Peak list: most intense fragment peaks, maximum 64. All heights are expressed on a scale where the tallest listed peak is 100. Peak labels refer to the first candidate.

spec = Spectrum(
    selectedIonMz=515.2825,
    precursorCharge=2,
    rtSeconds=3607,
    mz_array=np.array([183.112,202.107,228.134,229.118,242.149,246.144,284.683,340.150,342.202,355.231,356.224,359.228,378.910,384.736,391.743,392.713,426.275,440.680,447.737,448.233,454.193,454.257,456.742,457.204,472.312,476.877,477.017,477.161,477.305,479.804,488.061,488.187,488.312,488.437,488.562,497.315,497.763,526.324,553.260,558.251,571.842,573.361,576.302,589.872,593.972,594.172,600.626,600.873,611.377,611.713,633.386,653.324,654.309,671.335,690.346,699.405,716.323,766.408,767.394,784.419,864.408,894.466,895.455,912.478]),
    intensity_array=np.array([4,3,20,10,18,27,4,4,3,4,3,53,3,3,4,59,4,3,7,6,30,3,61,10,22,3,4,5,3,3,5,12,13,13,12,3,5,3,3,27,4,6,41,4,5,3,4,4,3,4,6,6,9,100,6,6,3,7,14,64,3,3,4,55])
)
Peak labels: 228.134 is b2, 229.118 is y2-NH3, 242.149 is int(LQ), 246.144 is y2, 342.202 is y3-NH3, 355.231 is int(LLQ), 359.228 is y3, 457.204 is b4, 472.312 is y4, 558.251 is b5, 573.361 is y5, 653.324 is b6-H2O, 654.309 is b6-NH3, 671.335 is b6, 766.408 is b7-H2O, 767.394 is b7-NH3, 784.419 is b7, 894.466 is b8-H2O, 895.455 is b8-NH3, 912.478 is b8
Match: VQNDTLLQV [very likely, 95%]
Modifications: none | Formula: C44H76N12O16 | Mass error: +0.2 ppm | Bonds covered: 6 of 8 | From protein: Histone H1.10 (H1-10, Q92522) | Protein's organism: Homo sapiens | Measured neutral mass: 1028.550 Da

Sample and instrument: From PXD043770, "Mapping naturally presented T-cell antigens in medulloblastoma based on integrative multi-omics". The sample derives from Homo sapiens. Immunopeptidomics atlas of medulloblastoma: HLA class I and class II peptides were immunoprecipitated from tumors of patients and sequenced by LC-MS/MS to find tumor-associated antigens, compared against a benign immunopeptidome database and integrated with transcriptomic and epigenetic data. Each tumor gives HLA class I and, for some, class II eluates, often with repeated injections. Conditions of this sample: material: brain tumor tissue; clinical group: medulloblastoma; extract: HLA class I immunoprecipitation (W6/32). No protease was used to prepare these peptides. Acquisition: CID on Orbitrap Fusion Lumos.